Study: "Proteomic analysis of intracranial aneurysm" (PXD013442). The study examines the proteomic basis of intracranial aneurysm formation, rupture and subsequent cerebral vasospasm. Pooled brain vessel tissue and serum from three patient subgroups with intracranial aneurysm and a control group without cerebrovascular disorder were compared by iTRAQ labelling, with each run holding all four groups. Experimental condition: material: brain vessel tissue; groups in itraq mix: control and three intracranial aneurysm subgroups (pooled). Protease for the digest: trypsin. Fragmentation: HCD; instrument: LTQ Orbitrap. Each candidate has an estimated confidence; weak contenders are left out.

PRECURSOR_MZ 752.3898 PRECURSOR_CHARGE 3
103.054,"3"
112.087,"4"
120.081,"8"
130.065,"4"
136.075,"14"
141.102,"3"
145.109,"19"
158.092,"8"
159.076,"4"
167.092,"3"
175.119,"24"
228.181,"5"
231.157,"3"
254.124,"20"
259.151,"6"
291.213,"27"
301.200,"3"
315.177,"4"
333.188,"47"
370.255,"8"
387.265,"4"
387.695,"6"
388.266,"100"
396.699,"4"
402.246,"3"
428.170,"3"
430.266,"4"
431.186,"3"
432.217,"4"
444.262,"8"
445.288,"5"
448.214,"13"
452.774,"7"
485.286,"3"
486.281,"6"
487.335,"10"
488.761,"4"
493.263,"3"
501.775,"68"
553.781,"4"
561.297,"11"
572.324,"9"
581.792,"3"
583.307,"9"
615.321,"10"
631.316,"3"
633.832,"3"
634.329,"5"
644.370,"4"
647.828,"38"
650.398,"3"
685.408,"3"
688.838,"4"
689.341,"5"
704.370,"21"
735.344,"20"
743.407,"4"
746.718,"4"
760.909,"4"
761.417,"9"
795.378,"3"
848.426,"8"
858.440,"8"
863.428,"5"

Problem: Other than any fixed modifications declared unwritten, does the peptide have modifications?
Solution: Yes, the peptide has an iTRAQ 4-plex tag on the N-terminus, an iTRAQ 4-plex tag on K5 and propionamide on C11.

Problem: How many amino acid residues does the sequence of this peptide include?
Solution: A total of 16 residues.

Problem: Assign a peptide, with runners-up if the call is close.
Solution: (itraq4)-NLNEK(itraq4)DYELLC(pam)LDGTR
Confidence in the match: 90%

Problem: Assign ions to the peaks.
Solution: imm(R-NH3) = 112.087, imm(Y) = 136.075, tag ion = 145.109, y1-NH3 = 158.092, internal-GT = 159.076, y1 = 175.119, a1 = 231.157, b1 = 259.151, y3-H2O = 315.177, y3 = 333.188, internal-EK(itraq4) = 402.246, y4-NH3 = 431.186, b5++ = 444.262, y4 = 448.214, b3 = 486.281, b6-NH3++ = 493.263, b6++ = 501.775, y5 = 561.297, b7++ = 583.307, b4 = 615.321, internal-NEK(itraq4)D = 631.316, b8++ = 647.828, b9++ = 704.370, y6 = 735.344, p-NH3+++ = 746.718, b10++ = 760.909, y7 = 848.426

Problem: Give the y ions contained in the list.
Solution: y1, y3, y4, y5, y6 and y7.

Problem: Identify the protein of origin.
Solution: Serotransferrin (TF, P02787), residues 572 to 587.

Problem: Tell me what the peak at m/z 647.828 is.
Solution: The identity of the m/z 647.828 peak is b8++: the first 8 residues (NLNEKDYE), charge 2+.

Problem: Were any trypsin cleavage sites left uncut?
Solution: No cut occurred after K5, so the count is 1.